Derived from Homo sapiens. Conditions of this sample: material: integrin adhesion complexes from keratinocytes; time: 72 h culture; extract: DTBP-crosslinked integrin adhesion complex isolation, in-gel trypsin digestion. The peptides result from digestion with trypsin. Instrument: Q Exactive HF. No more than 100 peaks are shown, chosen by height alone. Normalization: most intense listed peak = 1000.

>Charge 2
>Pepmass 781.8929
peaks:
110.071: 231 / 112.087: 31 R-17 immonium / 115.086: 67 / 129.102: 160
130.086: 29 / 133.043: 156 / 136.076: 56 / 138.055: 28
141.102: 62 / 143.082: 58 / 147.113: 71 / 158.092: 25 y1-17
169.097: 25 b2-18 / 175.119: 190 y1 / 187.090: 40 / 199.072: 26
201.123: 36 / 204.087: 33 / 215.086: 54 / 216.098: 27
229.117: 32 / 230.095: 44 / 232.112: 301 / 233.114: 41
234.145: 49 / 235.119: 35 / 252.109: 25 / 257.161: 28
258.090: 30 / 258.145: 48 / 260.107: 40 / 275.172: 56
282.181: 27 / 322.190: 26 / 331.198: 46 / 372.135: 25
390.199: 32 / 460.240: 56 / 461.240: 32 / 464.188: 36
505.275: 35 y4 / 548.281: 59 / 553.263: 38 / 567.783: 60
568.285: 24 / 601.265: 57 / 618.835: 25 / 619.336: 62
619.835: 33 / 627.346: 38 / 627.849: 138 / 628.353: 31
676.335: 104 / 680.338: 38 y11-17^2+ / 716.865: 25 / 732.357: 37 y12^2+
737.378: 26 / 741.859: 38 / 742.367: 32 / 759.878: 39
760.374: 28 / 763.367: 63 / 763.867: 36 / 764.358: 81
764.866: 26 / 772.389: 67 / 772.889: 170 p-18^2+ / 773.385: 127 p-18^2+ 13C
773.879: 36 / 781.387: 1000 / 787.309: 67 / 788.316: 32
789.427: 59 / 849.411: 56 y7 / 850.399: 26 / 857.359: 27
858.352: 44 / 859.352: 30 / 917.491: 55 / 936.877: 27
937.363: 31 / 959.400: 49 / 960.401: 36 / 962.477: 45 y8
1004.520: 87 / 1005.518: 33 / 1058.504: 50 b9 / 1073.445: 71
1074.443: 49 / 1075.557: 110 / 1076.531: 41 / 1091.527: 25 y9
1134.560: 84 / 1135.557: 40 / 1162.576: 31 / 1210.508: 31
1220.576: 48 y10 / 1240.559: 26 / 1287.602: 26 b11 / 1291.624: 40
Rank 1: VSREELSQETQTR
Assignment confidence: 99%
Modified residues: none
Molecular formula: C62H107N21O26
Monoisotopic mass: 1561.7696 Da
Matched intensity: 15%
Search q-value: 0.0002
Protein: Envoplakin (EVPL, Q92817)
Protein positions: 1666-1678
Species: Homo sapiens
Observed mass: 1561.771 Da
Order taken from the database: S2-R3, S7-E9, T10-Q11